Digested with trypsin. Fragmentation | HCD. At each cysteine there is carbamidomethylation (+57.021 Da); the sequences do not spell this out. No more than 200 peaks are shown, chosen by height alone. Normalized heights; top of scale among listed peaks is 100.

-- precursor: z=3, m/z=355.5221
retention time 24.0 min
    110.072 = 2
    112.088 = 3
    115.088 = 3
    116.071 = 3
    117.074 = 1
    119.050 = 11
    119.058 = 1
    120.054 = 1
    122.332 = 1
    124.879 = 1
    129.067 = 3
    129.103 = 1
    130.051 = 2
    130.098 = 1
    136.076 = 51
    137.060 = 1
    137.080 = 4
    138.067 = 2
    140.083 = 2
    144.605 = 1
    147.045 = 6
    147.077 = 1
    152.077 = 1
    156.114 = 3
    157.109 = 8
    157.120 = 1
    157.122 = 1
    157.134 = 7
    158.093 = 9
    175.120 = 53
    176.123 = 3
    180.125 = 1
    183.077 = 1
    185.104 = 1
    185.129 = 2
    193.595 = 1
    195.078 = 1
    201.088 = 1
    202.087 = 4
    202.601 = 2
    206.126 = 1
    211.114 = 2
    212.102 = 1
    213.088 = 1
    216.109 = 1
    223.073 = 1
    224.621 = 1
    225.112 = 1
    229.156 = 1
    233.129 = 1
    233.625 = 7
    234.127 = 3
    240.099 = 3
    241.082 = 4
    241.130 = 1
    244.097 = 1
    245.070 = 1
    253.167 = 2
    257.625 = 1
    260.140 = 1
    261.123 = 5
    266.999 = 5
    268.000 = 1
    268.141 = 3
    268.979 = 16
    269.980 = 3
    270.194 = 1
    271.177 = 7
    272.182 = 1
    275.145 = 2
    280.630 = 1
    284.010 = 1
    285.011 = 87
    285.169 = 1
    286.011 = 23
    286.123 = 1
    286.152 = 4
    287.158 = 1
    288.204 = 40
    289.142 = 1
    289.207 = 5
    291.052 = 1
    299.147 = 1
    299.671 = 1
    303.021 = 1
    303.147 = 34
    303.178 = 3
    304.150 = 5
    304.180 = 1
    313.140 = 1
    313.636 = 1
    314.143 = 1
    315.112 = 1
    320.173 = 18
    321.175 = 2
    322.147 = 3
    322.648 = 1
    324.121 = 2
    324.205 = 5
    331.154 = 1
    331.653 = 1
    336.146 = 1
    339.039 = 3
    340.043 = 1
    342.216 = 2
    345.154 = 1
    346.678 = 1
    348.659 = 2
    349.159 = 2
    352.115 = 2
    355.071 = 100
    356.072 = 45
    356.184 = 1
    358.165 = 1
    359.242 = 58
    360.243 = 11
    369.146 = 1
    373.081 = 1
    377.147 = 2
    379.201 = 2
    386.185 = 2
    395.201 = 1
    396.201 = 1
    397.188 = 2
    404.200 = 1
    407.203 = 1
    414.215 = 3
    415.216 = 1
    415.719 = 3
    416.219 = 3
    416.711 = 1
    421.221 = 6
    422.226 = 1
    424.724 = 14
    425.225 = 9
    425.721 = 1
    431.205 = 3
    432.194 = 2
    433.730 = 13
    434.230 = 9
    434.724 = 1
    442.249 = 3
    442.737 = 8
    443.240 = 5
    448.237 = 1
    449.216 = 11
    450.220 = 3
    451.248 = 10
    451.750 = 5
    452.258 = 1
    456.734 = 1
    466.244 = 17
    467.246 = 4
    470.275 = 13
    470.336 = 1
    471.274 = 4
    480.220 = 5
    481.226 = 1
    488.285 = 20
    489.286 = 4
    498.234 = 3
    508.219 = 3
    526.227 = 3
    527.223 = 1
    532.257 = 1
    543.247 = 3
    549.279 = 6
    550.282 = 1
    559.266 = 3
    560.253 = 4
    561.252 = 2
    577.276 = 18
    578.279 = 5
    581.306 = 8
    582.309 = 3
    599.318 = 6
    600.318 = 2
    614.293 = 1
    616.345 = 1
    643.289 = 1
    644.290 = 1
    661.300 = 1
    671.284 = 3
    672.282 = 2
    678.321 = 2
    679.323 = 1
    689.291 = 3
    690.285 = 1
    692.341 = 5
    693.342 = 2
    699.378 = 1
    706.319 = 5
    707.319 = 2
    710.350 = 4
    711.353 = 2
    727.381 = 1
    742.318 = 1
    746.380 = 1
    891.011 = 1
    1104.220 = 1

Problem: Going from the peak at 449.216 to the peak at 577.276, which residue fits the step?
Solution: gap=128.060; residue=glutamine (Q); residue mass=128.059

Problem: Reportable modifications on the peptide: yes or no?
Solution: No.

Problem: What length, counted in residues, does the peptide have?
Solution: The peptide has 8 residues.

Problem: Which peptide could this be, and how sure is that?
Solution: YREQEAIR (prob. 0.99)

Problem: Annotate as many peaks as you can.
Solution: 112.088 is Imm-R-NH3, 136.076 is Imm-Y, 137.080 is Imm-Y+i, 144.605 is y2^2, 152.077 is b2-NH3^2, 157.109 is y1-H2O, 157.134 is int. AI-CO, 158.093 is y1-NH3, 175.120 is y1, 176.123 is y1+i, 180.125 is y3^2, 183.077 is int. EA-H2O, 185.129 is int. AI, 201.088 is int. EA, 216.109 is b3-H2O^2, 225.112 is b3^2, 268.141 is int. RE-H2O, 270.194 is y2-H2O, 271.177 is y2-NH3, 272.182 is y2-NH3+i, 280.630 is b4-NH3^2, 286.152 is int. RE, 288.204 is y2, 289.142 is b4^2, 289.207 is y2+i, 299.671 is y5-H2O^2, 303.147 is b2-NH3, 304.150 is b2-NH3+i, 320.173 is b2, 321.175 is b2+i, 342.216 is y3-NH3, 359.242 is y3, 360.243 is y3+i, 421.221 is a3, 422.226 is a3+i, 431.205 is b3-H2O, 432.194 is b3-NH3, 442.737 is y7-NH3^2, 443.240 is y7-NH3^2+i, 449.216 is b3, 450.220 is b3+i, 451.248 is y7^2, 451.750 is y7^2+i, 470.275 is y4-H2O, 488.285 is y4, 489.286 is y4+i, 549.279 is a4, 550.282 is a4+i, 559.266 is b4-H2O, 560.253 is b4-NH3, 561.252 is b4-NH3+i, 577.276 is b4, 578.279 is b4+i, 599.318 is y5-NH3, 600.318 is y5-NH3+i, 616.345 is y5, 678.321 is a5, 679.323 is a5+i, 689.291 is b5-NH3, 706.319 is b5, 707.319 is b5+i, 727.381 is y6-H2O

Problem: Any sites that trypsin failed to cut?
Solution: Yes; the enzyme missed 1, after R2.

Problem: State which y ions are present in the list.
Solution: y1, y2, y3, y4, y5 and y7.

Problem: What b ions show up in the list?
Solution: b2, b3, b4 and b5.

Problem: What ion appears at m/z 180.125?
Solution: The identity of the m/z 180.125 peak is y3^2: the last 3 residues (AIR), charge 2+.